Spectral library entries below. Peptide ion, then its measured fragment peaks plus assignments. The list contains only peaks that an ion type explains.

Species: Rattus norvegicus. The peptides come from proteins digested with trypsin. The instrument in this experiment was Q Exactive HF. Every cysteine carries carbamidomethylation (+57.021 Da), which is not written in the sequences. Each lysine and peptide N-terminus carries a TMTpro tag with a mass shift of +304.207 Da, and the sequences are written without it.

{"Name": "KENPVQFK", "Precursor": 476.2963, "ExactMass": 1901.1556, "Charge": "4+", "peak_list": [[120.081, 25, "imm(F)"], [305.215, 17, "whole tag"], [451.320, 59, "y1"], [490.805, 100, "b3^2+"], [598.389, 32, "y2"], [708.437, 7, "y3-H2O"], [709.424, 22, "y3-NH3"], [709.522, 5, "a1"], [726.448, 28, "y3"], [737.516, 37, "b1"], [838.564, 9, "a2"], [866.559, 56, "b2"], [952.608, 40, "a3"], [1077.656, 9, "b4"]]}
Posterior probability: 0.99

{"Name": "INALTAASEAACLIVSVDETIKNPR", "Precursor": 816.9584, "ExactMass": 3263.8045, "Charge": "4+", "peak_list": [[175.119, 17, "y1"], [232.075, 11, "AC internal"], [246.127, 14, "CL-CO internal"], [274.122, 13, "CL internal"], [305.215, 11, "whole tag"], [345.159, 12, "ACL internal"], [418.299, 16, "b1"], [532.342, 27, "b2"], [603.379, 89, "b3"], [716.463, 65, "b4"], [776.485, 13, "ETIK internal"], [799.500, 100, "b5-H2O"], [870.537, 70, "b6-H2O"], [888.551, 31, "b6"], [959.585, 44, "b7"], [1028.608, 20, "b8-H2O"], [1032.651, 13, "y6"], [1046.618, 11, "b8"], [1157.651, 14, "b9-H2O"], [1161.694, 27, "y7"], [1276.719, 29, "y8"], [1375.788, 20, "y9"], [1462.820, 77, "y10"], [1561.888, 73, "y11"], [1674.973, 45, "y12"], [1788.057, 15, "y13"], [1948.085, 18, "y14"]]}
Posterior probability: 0.99

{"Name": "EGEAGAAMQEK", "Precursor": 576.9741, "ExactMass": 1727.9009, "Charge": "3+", "peak_list": [[260.106, 6, "MQ internal"], [305.214, 16, "whole tag"], [434.257, 8, "b1"], [451.320, 58, "y1"], [562.352, 10, "y2-H2O"], [580.362, 59, "y2"], [620.321, 32, "b3"], [663.364, 6, "a4"], [690.411, 16, "y3-H2O"], [691.358, 20, "b4"], [691.396, 22, "y3-NH3"], [708.420, 25, "y3"], [730.370, 6, "b5-H2O"], [748.380, 100, "b5"], [791.422, 12, "a6"], [819.417, 67, "b6"], [839.462, 11, "y4"], [862.459, 5, "a7"], [890.454, 54, "b7"], [1021.497, 6, "b8"]]}
Posterior probability: 0.99

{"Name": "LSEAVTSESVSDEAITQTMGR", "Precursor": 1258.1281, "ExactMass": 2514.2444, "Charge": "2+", "peak_list": [[305.214, 20, "whole tag"], [390.304, 26, "a1"], [418.298, 69, "b1"], [464.228, 13, "y4"], [505.330, 25, "b2"], [634.373, 57, "b3"], [693.334, 33, "y6"], [705.410, 79, "b4"], [776.482, 14, "a5"], [804.478, 89, "b5"], [806.419, 12, "y7"], [877.456, 36, "y8"], [905.526, 31, "b6"], [1006.498, 100, "y9"], [1121.602, 22, "b8"], [1289.695, 14, "b10-H2O"], [1307.623, 12, "y12"], [1394.652, 52, "y13"], [1509.761, 20, "b12"], [1523.701, 24, "y14"], [1610.732, 48, "y15"], [1638.800, 11, "b13"], [1709.842, 11, "b14"], [1711.780, 83, "y16"], [1810.849, 37, "y17"], [1822.925, 12, "b15"], [1881.885, 34, "y18"], [2010.927, 13, "y19"]]}
Posterior probability: 0.99

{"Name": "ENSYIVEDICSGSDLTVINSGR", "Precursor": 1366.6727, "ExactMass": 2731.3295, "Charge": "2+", "peak_list": [[175.119, 3, "y1"], [319.172, 3, "y3"], [433.215, 7, "y4"], [434.257, 12, "b1"], [546.299, 8, "y5"], [548.300, 8, "b2"], [607.337, 3, "a3"], [635.332, 10, "b3"], [645.368, 4, "y6"], [746.415, 6, "y7"], [770.400, 10, "a4"], [780.382, 4, "b4-H2O"], [798.395, 28, "b4"], [859.499, 30, "y8"], [883.484, 4, "a5"], [911.479, 28, "b5"], [974.527, 3, "y9"], [1010.547, 18, "b6"], [1061.559, 2, "y10"], [1118.580, 6, "y11"], [1139.590, 9, "b7"], [1205.612, 8, "y12"], [1254.618, 20, "b8"], [1478.726, 27, "y14"], [1527.732, 2, "b10"], [1593.753, 12, "y15"], [1704.783, 2, "y16-H2O"], [1722.796, 14, "y16"], [1821.864, 15, "y17"], [1873.846, 3, "b14"], [1934.948, 7, "y18"], [2098.008, 2, "y19"], [2732.335, 100, "parent"]]}
Posterior probability: 0.99

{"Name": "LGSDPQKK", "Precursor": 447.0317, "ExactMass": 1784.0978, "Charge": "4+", "peak_list": [[198.124, 7, "PQ-CO internal"], [226.119, 20, "PQ internal"], [305.214, 49, "whole tag"], [390.304, 11, "a1"], [418.298, 32, "b1"], [451.320, 53, "y1"], [475.321, 30, "b2"], [534.356, 6, "a3"], [544.341, 22, "b3-H2O"], [562.352, 21, "b3"], [658.421, 9, "PQK internal"], [659.368, 7, "b4-H2O"], [677.379, 100, "b4"], [883.622, 81, "y2"], [994.654, 26, "y3-NH3"], [1011.680, 50, "y3"], [1091.707, 15, "y4-NH3"], [1108.733, 63, "y4"]]}
Posterior probability: 0.99